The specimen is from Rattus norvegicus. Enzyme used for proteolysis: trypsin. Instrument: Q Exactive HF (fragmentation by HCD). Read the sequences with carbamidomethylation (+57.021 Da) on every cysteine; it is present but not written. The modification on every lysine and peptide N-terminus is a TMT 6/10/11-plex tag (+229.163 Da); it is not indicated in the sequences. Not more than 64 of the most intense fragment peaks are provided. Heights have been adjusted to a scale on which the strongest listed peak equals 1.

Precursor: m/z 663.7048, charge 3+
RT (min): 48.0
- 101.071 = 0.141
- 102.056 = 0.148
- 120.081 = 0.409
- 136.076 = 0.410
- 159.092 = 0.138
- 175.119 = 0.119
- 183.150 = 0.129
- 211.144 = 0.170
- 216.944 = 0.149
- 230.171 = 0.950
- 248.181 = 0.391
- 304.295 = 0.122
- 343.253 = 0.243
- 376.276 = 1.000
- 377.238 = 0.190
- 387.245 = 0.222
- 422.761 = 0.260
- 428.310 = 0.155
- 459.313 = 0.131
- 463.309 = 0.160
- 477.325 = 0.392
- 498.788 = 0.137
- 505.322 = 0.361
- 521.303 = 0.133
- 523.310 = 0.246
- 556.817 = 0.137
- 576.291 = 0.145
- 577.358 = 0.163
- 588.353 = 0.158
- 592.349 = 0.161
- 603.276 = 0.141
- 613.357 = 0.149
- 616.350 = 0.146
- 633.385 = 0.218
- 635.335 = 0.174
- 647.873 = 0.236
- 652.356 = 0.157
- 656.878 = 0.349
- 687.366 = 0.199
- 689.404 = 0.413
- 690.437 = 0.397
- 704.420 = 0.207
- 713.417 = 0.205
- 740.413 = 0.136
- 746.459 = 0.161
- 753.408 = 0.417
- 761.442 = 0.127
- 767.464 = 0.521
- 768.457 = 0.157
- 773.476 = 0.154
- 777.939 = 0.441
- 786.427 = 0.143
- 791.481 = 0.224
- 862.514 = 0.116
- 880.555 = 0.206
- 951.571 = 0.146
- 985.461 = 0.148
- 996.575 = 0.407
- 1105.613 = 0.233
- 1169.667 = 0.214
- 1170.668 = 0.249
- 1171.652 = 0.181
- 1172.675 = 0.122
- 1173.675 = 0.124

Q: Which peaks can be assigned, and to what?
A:
376.276 y1
523.310 y2
652.356 y3
753.408 y4
377.238 b1
577.358 b3
690.437 b4
791.481 b5
862.514 b6
459.313 y2-CH4SO
588.353 y3-CH4SO
635.335 y3-NH3
689.404 y4-CH4SO
773.476 b5-H2O
1105.613 b9-H2O
102.056 imm. E
120.081 imm. F
230.171 cleaved tag

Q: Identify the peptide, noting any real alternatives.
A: FSLLTASSSITEM(ox)K
Assignment confidence: very strong
Not ruled out: -